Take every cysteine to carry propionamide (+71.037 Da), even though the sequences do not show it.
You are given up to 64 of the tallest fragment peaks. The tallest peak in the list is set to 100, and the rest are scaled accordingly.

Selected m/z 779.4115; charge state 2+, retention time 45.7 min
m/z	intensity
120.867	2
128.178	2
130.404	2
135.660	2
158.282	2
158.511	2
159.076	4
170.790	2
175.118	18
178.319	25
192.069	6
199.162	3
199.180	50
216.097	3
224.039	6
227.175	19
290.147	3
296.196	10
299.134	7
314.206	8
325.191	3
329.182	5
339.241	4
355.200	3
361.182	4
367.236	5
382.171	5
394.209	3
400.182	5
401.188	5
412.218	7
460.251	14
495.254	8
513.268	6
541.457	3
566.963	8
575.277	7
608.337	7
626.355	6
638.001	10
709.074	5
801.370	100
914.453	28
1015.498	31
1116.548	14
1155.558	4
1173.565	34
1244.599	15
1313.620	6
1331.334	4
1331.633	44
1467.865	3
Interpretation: LISAGTTLPEDVADR
ID confidence: 99%
Next best: -
Modifications: none | Formula: C66H112N18O25 | Error: +2.5 ppm | Share of listed intensity explained: 75% | Bonds covered: 12 of 14 | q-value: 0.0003 | Measured neutral mass: 1556.808 Da
Identified fragments:
- 159.076: int(SA)
- 175.118: y1
- 199.180: a2
- 216.097: int(SAG)
- 227.175: b2
- 290.147: y2
- 296.196: b3-H2O
- 314.206: b3
- 329.182: int(ISAG)
- 361.182: y3
- 367.236: b4-H2O
- 401.188: y7++
- 460.251: y4
- 575.277: y5
- 626.355: b7-H2O
- 801.370: y7
- 914.453: y8
- 1015.498: y9
- 1116.548: y10
- 1155.558: y11-H2O
- 1173.565: y11
- 1244.599: y12
- 1313.620: y13-H2O
- 1331.633: y13

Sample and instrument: Sample details: organism: Arabidopsis thaliana; material: recombinant DMC1 protein purified from Escherichia coli; treatment: in vitro ubiquitination assay. The protease used was trypsin. Instrument for these spectra: Orbitrap Fusion Lumos.